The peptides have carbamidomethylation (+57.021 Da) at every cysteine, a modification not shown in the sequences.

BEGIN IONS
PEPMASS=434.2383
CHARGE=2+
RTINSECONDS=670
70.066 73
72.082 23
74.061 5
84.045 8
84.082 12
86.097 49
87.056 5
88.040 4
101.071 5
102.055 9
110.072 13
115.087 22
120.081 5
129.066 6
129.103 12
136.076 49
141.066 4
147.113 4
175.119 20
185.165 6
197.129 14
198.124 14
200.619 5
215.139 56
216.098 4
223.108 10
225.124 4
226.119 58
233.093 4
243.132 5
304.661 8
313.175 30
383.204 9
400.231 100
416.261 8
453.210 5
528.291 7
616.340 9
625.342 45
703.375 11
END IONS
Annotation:
Imm-P	70.07
Imm-E-H2O	84.05
Imm-L/I	86.10
Imm-Q	101.07
a1	102.06
GA internal	129.07
y1	175.12
PQ-CO internal	198.12
y4++	200.62
a2	215.14
b2-H2O	225.12
PQ internal	226.12
b2	243.13
y6-NH3++	304.66
y6++	313.18
y4-NH3	383.20
y4	400.23
y5	528.29
y6	625.34
Best match: ELPQPGAR (confidence 0.98)
Calculated monoisotopic mass: 866.4610 Da | Precursor error: +1.2 ppm | Matched intensity: 69% | From protein: BatE protein (MXAN_5659, Q1D0M6) | Position in protein: 188-195 | Species: Myxococcus xanthus | Stretches of unproven order: E1-L2, P5-A7

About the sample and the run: Sample species: Myxococcus xanthus DK 1622. Sample conditions: strain: DK1622 derivative. Digestion protease: trypsin. Spectra from Q Exactive.